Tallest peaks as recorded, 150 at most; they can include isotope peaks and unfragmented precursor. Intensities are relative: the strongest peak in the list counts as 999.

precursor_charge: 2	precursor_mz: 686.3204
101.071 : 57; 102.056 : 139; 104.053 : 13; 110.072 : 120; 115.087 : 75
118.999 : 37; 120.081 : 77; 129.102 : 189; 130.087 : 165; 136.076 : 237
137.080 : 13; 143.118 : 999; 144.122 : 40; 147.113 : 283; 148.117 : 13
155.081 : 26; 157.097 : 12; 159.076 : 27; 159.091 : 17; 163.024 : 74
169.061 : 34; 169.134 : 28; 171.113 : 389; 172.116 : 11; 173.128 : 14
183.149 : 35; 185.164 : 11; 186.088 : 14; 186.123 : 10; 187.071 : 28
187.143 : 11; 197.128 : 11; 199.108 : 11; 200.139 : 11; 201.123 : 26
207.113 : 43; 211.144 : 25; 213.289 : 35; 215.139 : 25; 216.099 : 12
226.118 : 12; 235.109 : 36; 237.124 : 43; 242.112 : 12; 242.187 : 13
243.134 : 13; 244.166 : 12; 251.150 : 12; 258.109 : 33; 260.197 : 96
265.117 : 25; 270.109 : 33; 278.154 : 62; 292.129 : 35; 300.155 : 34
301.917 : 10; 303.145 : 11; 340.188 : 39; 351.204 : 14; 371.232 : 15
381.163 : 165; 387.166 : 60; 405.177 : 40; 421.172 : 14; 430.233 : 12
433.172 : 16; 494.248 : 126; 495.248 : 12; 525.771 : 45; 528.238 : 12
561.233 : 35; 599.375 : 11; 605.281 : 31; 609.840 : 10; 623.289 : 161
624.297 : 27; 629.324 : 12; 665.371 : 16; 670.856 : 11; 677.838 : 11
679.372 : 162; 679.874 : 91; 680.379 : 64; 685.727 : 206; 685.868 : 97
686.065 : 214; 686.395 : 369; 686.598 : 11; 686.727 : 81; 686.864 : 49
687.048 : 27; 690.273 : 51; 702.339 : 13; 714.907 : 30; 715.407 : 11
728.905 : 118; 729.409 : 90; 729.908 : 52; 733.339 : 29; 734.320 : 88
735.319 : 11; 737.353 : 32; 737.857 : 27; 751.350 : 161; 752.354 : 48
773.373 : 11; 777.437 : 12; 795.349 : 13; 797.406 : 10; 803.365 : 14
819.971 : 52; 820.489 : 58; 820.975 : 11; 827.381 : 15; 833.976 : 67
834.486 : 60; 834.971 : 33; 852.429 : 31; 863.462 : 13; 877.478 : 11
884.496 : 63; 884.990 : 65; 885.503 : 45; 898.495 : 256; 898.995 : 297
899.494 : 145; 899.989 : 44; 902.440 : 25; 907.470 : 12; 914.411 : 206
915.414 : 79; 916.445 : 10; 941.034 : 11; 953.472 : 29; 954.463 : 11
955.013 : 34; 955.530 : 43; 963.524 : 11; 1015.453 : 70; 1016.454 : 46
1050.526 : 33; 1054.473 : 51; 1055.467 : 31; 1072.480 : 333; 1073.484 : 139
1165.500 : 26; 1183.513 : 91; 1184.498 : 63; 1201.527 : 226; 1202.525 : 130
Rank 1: GIEGTYQELCMK (prob. 99%)
Chemical formula: C58H94N14O20S2 | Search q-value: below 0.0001 | Protein's organism: Mus musculus | Precursor neutral mass: 1370.626 Da
Interpreted peaks: 101.071 (imm(Q)), 102.056 (imm(E)), 104.053 (imm(M)), 129.102 (y1-H2O), 130.087 (y1-NH3), 136.076 (imm(Y)), 137.080 (imm(Y) M+1), 143.118 (a2), 144.122 (a2 M+1), 147.113 (y1), 148.117 (y1 M+1), 159.076 (int(GT)), 169.061 (int(EG-H2O)), 171.113 (b2), 172.116 (b2 M+1), 187.071 (int(EG)), 215.139 (int(IE-CO)), 237.124 (int(TY-CO)), 243.134 (int(IE)), 258.109 (int(QE)), 265.117 (int(TY)), 278.154 (y2), 292.129 (int(YQ)), 300.155 (b3), 381.163 (y3), 421.172 (int(YQE)), 494.248 (y4), 495.248 (y4 M+1), 605.281 (y5-H2O), 623.289 (y5), 624.297 (y5 M+1), 733.339 (y6-H2O), 734.320 (y6-NH3), 735.319 (y6-NH3 M+1), 751.350 (y6), 752.354 (y6 M+1), 914.411 (y7), 915.414 (y7 M+1), 1015.453 (y8), 1016.454 (y8 M+1), 1054.473 (y9-H2O), 1072.480 (y9), 1073.484 (y9 M+1), 1183.513 (y10-H2O), 1184.498 (y10-NH3), 1201.527 (y10), 1202.525 (y10 M+1)

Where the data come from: The biological material was derived from Mus musculus. The proteins had been digested by trypsin. Spectra from Q Exactive HF, fragmentation method HCD.